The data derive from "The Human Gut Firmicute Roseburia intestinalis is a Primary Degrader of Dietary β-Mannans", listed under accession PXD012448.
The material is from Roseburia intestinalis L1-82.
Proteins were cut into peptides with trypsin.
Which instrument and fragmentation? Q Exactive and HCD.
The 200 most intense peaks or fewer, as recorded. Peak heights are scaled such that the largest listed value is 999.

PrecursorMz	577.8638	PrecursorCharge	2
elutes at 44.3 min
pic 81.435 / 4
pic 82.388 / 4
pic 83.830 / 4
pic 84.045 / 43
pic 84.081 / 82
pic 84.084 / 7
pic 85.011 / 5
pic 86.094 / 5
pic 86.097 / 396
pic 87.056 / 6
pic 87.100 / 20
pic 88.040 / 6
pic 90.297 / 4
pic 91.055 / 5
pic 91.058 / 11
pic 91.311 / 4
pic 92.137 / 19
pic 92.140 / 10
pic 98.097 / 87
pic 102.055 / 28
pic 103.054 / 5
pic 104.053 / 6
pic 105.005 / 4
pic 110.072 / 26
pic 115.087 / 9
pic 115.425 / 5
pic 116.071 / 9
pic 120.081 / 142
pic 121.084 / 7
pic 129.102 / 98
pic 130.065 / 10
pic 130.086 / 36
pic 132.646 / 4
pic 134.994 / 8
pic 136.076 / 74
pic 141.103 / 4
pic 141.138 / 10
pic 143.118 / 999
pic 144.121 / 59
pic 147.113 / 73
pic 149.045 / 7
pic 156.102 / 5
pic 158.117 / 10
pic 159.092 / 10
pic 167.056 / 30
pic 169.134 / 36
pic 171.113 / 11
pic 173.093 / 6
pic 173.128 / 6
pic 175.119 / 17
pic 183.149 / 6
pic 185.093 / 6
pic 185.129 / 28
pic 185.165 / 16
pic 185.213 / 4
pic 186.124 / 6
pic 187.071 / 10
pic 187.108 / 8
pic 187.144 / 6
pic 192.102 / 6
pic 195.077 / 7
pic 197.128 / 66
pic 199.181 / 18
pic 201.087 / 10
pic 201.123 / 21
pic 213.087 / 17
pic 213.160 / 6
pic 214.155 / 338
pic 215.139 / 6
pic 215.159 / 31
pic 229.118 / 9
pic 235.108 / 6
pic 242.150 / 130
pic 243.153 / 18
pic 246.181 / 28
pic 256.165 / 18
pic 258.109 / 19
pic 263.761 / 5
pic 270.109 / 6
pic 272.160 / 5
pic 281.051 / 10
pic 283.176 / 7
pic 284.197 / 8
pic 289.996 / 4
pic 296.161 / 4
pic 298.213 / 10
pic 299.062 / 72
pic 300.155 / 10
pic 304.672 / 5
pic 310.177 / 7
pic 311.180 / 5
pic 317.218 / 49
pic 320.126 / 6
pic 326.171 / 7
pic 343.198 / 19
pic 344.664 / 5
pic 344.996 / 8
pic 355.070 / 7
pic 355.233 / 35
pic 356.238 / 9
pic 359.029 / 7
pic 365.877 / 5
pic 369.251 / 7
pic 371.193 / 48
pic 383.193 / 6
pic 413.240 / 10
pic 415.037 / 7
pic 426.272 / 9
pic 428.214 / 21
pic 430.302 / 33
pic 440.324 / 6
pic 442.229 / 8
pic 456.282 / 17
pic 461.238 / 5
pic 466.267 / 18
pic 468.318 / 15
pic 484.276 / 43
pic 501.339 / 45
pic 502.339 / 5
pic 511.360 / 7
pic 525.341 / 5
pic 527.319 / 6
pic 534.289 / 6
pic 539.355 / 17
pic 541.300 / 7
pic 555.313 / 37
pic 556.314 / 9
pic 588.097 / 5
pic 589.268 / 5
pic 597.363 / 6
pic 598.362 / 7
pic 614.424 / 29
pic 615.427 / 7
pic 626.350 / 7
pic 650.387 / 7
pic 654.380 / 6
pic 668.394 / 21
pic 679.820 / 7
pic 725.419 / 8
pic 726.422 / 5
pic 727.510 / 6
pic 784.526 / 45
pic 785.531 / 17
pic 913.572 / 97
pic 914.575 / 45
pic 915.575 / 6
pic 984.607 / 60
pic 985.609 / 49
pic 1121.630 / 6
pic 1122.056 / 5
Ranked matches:
1) [Carbamidomethyl]-IAEGIIALAVK (90%)
PTMs: carbamidomethylation on the N-terminus | Molecular formula: C53H95N13O15 | Theoretical neutral mass: 1153.7071 Da | Precursor error: +5.2 ppm | Intensity explained: 71% | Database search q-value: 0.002 | Source protein: Large ribosomal subunit protein bL17 (rplQ, C7GCX2) | Position in protein: 44-54 | Measured neutral mass: 1153.713 Da | Stretches of unproven order: none
Peak identities: 147.11 (y_1), 246.18 (y_2), 317.22 (y_3), 430.30 (y_4), 501.34 (y_5), 614.42 (y_6), 727.51 (y_7), 784.53 (y_8), 913.57 (y_9), 984.61 (y_10), 171.11 (b_1), 242.15 (b_2), 371.19 (b_3), 428.21 (b_4), 541.30 (b_5), 654.38 (b_6), 725.42 (b_7), 129.10 (y_1-H2O), 130.09 (y_1-NH3), 143.12 (a_1), 214.16 (a_2), 343.20 (a_3), 173.09 (int. AE-CO), 185.13 (int. IA), 187.07 (int. EG), 201.09 (int. AE), 256.17 (int. ALA), 258.11 (int. AEG), 284.20 (int. GII), 298.21 (int. IIA), 300.16 (int. EGI), 355.23 (int. GIIA), 369.25 (int. IALA), 413.24 (int. EGII), 84.05 (E-H2O immonium), 84.08 (K-NH3 immonium), 86.10 (L/I immonium), 102.06 (E immonium), 87.10 (L/I immonium isotope), 144.12 (a_1 isotope), 215.16 (a_2 isotope), 243.15 (b_2 isotope), 356.24 (int. GIIA isotope), 502.34 (y_5 isotope), 615.43 (y_6 isotope), 726.42 (b_7 isotope), 785.53 (y_8 isotope), 914.58 (y_9 isotope), 915.58 (y_9 2nd isotope), 985.61 (y_10 isotope)